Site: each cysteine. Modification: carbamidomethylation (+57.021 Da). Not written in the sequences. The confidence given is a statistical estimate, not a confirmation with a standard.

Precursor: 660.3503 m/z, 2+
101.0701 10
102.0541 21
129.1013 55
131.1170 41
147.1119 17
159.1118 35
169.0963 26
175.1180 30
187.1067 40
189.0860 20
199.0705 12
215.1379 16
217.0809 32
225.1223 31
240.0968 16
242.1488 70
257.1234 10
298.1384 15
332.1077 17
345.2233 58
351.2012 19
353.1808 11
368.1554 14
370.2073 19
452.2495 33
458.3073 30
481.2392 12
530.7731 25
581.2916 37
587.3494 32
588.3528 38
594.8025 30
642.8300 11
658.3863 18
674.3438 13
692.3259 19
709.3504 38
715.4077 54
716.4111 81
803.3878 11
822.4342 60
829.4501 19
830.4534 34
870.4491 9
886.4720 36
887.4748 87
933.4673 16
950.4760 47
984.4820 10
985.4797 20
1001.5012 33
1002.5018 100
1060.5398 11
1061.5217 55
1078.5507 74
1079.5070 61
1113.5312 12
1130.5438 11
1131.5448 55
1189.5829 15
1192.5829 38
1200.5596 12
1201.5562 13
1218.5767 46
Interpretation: LQQQLQETGFK (confidence 0.99)
Mods: none
Precursor mass error: -1.6 ppm
Bond coverage: 8 of 10
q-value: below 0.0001
Neutral mass: 1318.686 Da
Labelled peaks: y9 (1078.5507); b2 (242.1488); y7 (822.4342); y1-H2O (129.1013); y9-NH3 (1061.5217); y6 (709.3504); y5 (581.2916); y4 (452.2495); b2-NH3 (225.1223); y10-H2O^2 (594.8025); y9-H2O^2 (530.7731); imm(E) (102.0541); y6-NH3 (692.3259); b3 (370.2073); y3 (351.2012); y1 (147.1119); y8-NH3 (933.4673); y10-NH3 (1189.5829); b4-NH3 (481.2392); y9-H2O (1060.5398); b3-NH3 (353.1808); imm(Q) (101.0701)
Apparently also in the isolation window: VSEDGNGAEIGLR (2+), giving y1 (175.1180); b2 (187.1067); y3 (345.2233); y4 (458.3073); y5 (587.3494); y6 (658.3863); y7 (715.4077); y8 (829.4501); y9 (886.4720); y10 (1001.5012); y11 (1130.5438)

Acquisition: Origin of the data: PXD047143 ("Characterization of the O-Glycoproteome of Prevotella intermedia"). Sample species: Prevotella intermedia ATCC 25611 = DSM 20706. Conditions of this sample: strain: ATCC 25611. Digestion of the proteins employed trypsin. The instrument in this experiment was Orbitrap Fusion Lumos.